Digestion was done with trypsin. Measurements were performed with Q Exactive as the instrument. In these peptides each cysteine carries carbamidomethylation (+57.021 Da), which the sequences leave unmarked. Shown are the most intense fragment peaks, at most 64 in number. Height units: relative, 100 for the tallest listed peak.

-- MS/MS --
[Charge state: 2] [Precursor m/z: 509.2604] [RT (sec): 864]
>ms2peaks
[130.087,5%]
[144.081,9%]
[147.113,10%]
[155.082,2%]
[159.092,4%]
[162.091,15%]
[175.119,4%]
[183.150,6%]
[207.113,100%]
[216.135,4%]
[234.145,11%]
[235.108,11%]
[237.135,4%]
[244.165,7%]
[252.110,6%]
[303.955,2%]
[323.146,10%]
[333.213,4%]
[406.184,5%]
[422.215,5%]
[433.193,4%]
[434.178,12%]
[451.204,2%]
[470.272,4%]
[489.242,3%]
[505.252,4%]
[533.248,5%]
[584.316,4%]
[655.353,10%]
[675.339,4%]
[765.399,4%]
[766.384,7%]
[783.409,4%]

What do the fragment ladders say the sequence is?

The precursor ion at m/z 509.2604 carries charge 2+, so its neutral mass is 1016.506 Da.

y ions, from the C-terminus, starting at water plus a proton (19.018):
y1 147.113: +128.095 = K
y2 234.145: +87.032 = S
y3 333.213: +99.068 = V
y4 470.272: +137.059 = H
y5 584.316: +114.044 = N
y6 655.353: +71.037 = A
y7 783.409: +128.056 = Q
From: last y ion; to: whole peptide (MH+); difference: 234.10 = a mass that would fit A + Y, or F + S, or H + P

That gives [234.10]QANHVSK; these steps do not settle the rest.

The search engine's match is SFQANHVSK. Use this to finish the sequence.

SF weighs 234.100, for the gap of 234.10.
The whole peptide comes to 1016.504 Da, against 1016.506 measured.

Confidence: 99%
Annotated peaks: 147.11 -> y1 | 234.15 -> y2 | 333.21 -> y3 | 470.27 -> y4 | 584.32 -> y5 | 655.35 -> y6 | 783.41 -> y7 | 235.11 -> b2 | 130.09 -> y1-NH3 | 216.14 -> y2-H2O | 765.40 -> y7-H2O | 766.38 -> y7-NH3 | 207.11 -> a2 | 237.14 -> int(HV) | 252.11 -> int(NH) | 323.15 -> int(ANH) | 422.22 -> int(ANHV) | 451.20 -> int(QANH)